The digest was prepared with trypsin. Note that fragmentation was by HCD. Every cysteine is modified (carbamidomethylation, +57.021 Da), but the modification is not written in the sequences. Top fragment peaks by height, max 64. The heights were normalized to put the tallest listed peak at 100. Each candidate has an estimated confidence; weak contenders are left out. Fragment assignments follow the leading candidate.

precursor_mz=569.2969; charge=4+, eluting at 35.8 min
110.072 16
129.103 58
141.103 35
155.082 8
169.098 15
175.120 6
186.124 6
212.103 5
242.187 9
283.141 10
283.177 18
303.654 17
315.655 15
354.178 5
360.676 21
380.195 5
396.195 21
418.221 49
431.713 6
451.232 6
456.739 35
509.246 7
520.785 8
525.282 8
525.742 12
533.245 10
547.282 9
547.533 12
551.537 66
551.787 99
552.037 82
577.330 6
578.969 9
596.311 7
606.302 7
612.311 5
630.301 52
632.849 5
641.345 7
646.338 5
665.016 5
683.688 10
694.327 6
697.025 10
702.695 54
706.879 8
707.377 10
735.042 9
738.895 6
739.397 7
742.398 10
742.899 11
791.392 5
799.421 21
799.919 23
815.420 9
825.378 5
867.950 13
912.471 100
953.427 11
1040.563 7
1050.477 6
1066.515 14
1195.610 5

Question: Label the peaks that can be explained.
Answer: 912.471 [y8], 551.787 [y21^4+ isotope], 552.037 [y21^4+ 2nd isotope], 551.537 [y21^4+], 702.695 [y20^3+], 630.301 [y5], 418.221 [y3], 141.103 [a2], 456.739 [y8^2+], 799.919 [y14^2+ isotope], 396.195 [b9^2+], 799.421 [y14^2+], 283.177 [KPG internal], 110.072 [imm(H)], 315.655 [y5^2+], 169.098 [b2], 867.950 [y15^2+], 742.899 [y13^2+ isotope], 683.688 [y19^3+], 707.377 [y12^2+ isotope], 283.141 [b4], 533.245 [y4], 742.398 [y13^2+], 578.969 [y15^3+], 242.187 [LK internal], 735.042 [y21^3+], 815.420 [y7], 520.785 [y9^2+], 706.879 [y12^2+], 155.082 [PG internal], 1040.563 [y9], 431.713 [b10^2+], 186.124 [GK internal], 577.330 [y10^2+], 175.120 [y1], 632.849 [y11-NH3^2+], 212.103 [PGG internal], 354.178 [b5]

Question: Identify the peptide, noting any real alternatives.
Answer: APGGASVHNAMQLKPGKPN[Deamidated]GWR
Reliability: 99%